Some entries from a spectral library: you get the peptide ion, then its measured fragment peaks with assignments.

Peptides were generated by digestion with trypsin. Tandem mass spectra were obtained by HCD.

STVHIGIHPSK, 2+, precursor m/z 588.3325
84.045/19.3
84.082/35.9 immonium K-NH3
86.093/6.4
86.097/83.1 immonium L/I
87.056/13.1
92.133/5.7
101.071/16.8
102.055/13.1
110.072/80.0 immonium H
112.087/7.5
129.103/53.3 y1-H2O
129.112/10.1
130.087/34.3 y1-NH3
131.082/10.4
135.940/5.5
136.076/29.1
147.105/4.9
147.113/53.0 y1
153.541/6.1
157.097/7.2
157.133/11.9
158.092/16.7
161.093/5.8 a2
171.076/6.3 b2-H2O
173.128/8.0
175.106/7.3
175.119/100.0
181.060/7.7
183.111/6.6
185.092/7.2
185.128/18.4
185.165/19.2
189.087/10.2 b2
200.140/13.3
201.123/7.9
223.155/6.3
228.134/29.1
230.077/6.1
234.144/17.1 y2
242.151/6.6
246.182/9.4
258.144/6.4
260.196/21.3
270.144/10.1 b3-H2O
278.122/7.3
308.170/7.3 HIG internal
310.175/9.2
311.176/17.2 y6-NH3 2+
314.224/6.3
328.202/7.5
329.145/14.6
331.198/37.7 y3
341.217/12.5
342.221/21.3
370.136/8.4
387.161/18.3
395.557/6.1
397.220/7.8 a4
416.906/8.2
423.233/9.8 b8 2+
425.214/18.2 b4
435.148/5.9
444.758/14.7 y8 2+
458.452/5.9
490.214/7.1
516.936/5.9
530.316/7.0
538.296/9.1 b5
545.637/6.5
554.260/8.0
558.314/9.6
570.287/12.1
571.281/25.9
600.958/8.2
622.305/6.1
638.358/16.9 y6
695.369/7.1
708.409/7.0 b7
751.435/14.1 y7
864.042/7.3
888.498/9.8 y8
898.337/8.3
1069.584/7.1
P(correct): 99%

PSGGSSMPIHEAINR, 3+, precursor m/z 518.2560
110.072/36.4 immonium H
120.081/8.4
129.103/25.1
130.065/14.0
130.087/11.2
132.081/8.4
136.076/29.2
145.097/9.4
147.113/18.6
157.097/24.3 a2
157.134/6.8
158.093/7.7 y1-NH3
159.077/10.4
159.092/34.7
167.056/10.2
170.060/27.8
173.093/15.9
173.129/59.5
175.119/36.1 y1
183.113/8.3
183.150/7.9
185.092/15.5 b2
199.181/18.5
200.140/58.3
201.087/6.9
201.124/49.6
203.103/8.1
216.102/22.5
228.135/51.8
229.119/11.9
254.151/10.4
271.107/10.0
288.134/10.5
299.062/34.9
299.103/11.6
315.167/100.0
316.129/8.8
349.184/7.9
354.182/7.3
356.125/6.8
360.199/13.5
370.197/28.1 y6 2+
392.171/11.1
400.257/17.8
415.039/6.8
420.221/15.5
428.252/11.3
443.261/10.9
457.176/7.1
463.208/19.7
473.284/23.1 y4
475.266/22.2 y8 2+
478.265/7.9
491.213/19.0
500.284/31.5
501.232/10.5
508.276/8.3
523.264/30.3
525.728/7.2
526.229/9.6
529.273/9.2
532.264/6.9
533.310/18.9
534.239/8.6
539.723/15.3
548.233/50.6
564.255/12.2
602.326/25.1 y5
603.266/8.9
603.338/7.2
604.241/12.0 b7
613.368/9.2
621.280/36.0
636.348/28.9
657.320/17.8
662.349/15.7
684.838/11.2 y13 2+
700.396/22.2
716.353/10.9
719.368/64.7
721.366/7.1
728.357/14.7 y14 2+
734.362/25.4
739.386/38.9 y6
746.380/10.8
747.385/13.2
756.388/15.4
765.391/33.6
799.471/14.9
808.406/10.6
830.399/8.0
845.396/9.6
848.411/29.1
852.469/10.2 y7
863.410/9.0
864.462/21.3
949.523/67.2 y8
981.421/10.4
1095.463/7.6
1096.465/7.8
P(correct): 99%

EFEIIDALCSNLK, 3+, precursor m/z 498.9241
120.081/36.1 immonium F
129.103/13.6 y1-H2O
130.882/5.9
136.076/20.9
139.860/6.5
146.905/5.1
147.113/16.3 y1
157.133/12.4
159.076/6.5 DA-CO internal
159.092/5.6
171.681/5.1
175.119/8.9
186.089/5.6
187.071/9.4 DA internal
196.312/6.0
197.129/10.9
199.179/5.2
201.124/15.1 ID-CO internal
202.083/7.1 SN internal
215.139/12.8 EI-CO internal
229.119/12.4 ID internal
231.114/43.8
243.134/15.8 EI internal
249.123/36.5 a2
259.108/39.8 b2-H2O
260.197/15.6 y2
277.119/20.7 b2
300.157/7.2 IDA internal
305.092/18.9 CSN internal
342.202/11.4 IID internal
360.154/8.5
374.241/8.8 y3
388.152/38.8 b3-H2O
406.162/36.6 b3
418.178/7.0 LCSN internal
461.272/24.5 y4
473.237/10.4
501.238/9.4 b4-H2O
519.247/8.6 b4
564.280/100.0 y5
592.232/9.9
677.368/33.6 y6
748.398/10.3 y7
863.430/13.0 y8
1207.013/7.4
P(correct): 99%